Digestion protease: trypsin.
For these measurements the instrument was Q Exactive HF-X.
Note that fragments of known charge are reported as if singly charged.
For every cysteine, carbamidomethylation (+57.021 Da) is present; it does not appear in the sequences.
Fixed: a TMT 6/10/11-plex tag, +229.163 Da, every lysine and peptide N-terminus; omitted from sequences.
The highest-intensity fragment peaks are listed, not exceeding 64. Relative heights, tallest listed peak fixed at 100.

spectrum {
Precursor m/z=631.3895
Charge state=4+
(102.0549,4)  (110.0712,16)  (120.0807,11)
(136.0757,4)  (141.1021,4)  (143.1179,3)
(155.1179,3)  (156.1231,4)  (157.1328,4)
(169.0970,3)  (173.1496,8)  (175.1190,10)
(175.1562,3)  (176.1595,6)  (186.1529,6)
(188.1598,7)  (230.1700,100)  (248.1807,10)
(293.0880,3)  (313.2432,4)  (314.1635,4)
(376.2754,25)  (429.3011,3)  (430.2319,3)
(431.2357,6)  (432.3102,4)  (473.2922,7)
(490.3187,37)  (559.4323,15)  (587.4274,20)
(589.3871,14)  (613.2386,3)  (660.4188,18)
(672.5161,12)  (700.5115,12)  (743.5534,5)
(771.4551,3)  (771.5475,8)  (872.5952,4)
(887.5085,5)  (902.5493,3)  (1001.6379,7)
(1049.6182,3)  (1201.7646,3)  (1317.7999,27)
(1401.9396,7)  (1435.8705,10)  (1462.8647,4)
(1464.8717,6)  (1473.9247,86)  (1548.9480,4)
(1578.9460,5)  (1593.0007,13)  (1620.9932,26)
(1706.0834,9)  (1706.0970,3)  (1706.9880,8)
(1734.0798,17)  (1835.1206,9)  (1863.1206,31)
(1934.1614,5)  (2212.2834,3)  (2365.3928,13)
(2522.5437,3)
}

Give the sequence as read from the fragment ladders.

The precursor ion (m/z 631.3895, charge 4+) has a neutral mass of 2521.529 Da.

Starting from water plus a proton (19.018), the y series reads from the C-terminus:
y1 376.2754: +357.2576 = K(+229.16)
y2 490.3187: +114.0433 = N
y3 589.3871: +99.0684 = V
y4 660.4188: +71.0317 = A
y6 902.5493: +242.1305 = possibly E + L/I
y7 1049.6182: +147.0689 = F
From: last y ion; to: whole peptide (MH+); difference: 1472.92 = residues not identified by this step

b ladder, starting at 1.007 for a proton, read from the N-terminus:
b1 587.4274: +586.4201 = K(+229.16) with the terminal +229.16
b2 700.5115: +113.0841 = L/I
b3 771.5475: +71.0360 = A
b4 872.5952: +101.0477 = T
b5 1001.6379: +129.0427 = E
b7 1473.9247: +472.2868 = possibly D + K(+229.16)
b8 1620.9932: +147.0685 = F
b9 1734.0798: +113.0866 = L/I
b10 1863.1206: +129.0408 = E
b11 1934.1614: +71.0408 = A
From the final b ion to the whole peptide (MH+ minus water): 570.36 = residues not identified by this step

These singly charged ions give only part of the sequence: KLATE[472.2868 Da]FLEAVNK. Each L may be isoleucine.

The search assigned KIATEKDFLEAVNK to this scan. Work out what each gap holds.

472.2868 Da is K(tmt)D, whose residues add up to 472.285.
Total: 2521.529 Da calculated, 2521.529 Da from the precursor.

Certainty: 99%
Interpreted peaks: 102.0549 (imm(E)), 120.0807 (imm(F)), 230.1700 (cleaved tag), 376.2754 (y1), 473.2922 (y2-NH3), 490.3187 (y2), 559.4323 (a1), 587.4274 (b1), 589.3871 (y3), 660.4188 (y4), 672.5161 (a2), 700.5115 (b2), 743.5534 (a3), 771.4551 (y5-H2O), 771.5475 (b3), 872.5952 (b4), 902.5493 (y6), 1001.6379 (b5), 1049.6182 (y7), 1473.9247 (b7), 1593.0007 (a8), 1620.9932 (b8), 1706.0834 (a9), 1734.0798 (b9), 1835.1206 (a10), 1863.1206 (b10), 1934.1614 (b11), 2522.5437 (p)